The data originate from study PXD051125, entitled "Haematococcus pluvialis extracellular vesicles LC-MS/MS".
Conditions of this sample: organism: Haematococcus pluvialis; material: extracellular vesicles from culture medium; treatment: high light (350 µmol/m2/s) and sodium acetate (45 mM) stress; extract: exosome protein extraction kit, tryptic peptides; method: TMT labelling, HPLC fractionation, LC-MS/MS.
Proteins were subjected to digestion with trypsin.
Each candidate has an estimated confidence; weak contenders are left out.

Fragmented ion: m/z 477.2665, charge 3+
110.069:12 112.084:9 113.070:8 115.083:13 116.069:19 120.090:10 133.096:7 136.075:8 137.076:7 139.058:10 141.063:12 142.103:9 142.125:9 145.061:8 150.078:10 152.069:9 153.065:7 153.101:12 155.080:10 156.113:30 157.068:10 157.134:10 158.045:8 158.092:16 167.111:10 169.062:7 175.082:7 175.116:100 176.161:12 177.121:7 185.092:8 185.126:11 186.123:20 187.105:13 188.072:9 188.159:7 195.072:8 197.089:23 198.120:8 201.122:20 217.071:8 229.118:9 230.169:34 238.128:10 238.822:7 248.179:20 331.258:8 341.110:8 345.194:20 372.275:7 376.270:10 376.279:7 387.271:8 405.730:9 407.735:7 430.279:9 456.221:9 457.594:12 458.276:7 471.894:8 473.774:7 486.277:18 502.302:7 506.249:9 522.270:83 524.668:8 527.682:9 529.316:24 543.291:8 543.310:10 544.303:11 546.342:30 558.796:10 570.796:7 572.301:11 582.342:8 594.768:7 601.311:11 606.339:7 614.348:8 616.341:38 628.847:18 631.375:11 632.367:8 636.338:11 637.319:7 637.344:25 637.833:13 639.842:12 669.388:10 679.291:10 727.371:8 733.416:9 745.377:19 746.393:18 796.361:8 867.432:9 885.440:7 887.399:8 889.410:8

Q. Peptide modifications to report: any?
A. The answer is yes: a TMT 6/10/11-plex tag on the N-terminus.

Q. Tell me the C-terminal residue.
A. It is arginine (R).

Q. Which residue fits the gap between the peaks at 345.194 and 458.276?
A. The gap is 113.082, which matches leucine or isoleucine (L/I), residue mass 113.084.

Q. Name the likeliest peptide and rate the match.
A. [TMT6plex]-DLAREGGDVIR
Confidence in the match: high

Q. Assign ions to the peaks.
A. y(1) 175.116 | y(3) 387.271 | y(4) 502.302 | y(6) 616.341 | y(7) 745.377 | y(10)^2 543.310 | b(1) 345.194 | b(2) 458.276 | b(3) 529.316 | b(5)^2 407.735 | b(8)^2 522.270 | y(1)-NH3 158.092 | y(7)-H2O 727.371 | a(2) 430.279 | whole tag 230.169

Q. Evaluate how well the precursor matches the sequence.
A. Calculated m/z 477.2702 implies an error of -7.8 ppm.

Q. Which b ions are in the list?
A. b1, b2, b3, b5 and b8.

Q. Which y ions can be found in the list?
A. y1, y3, y4, y6, y7 and y10.

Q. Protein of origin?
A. Ribulose bisphosphate carboxylase large chain (rbcL, B7U6F7, Haematococcus lacustris), residues 436 to 446 (not unique: other genes encoding it, 1).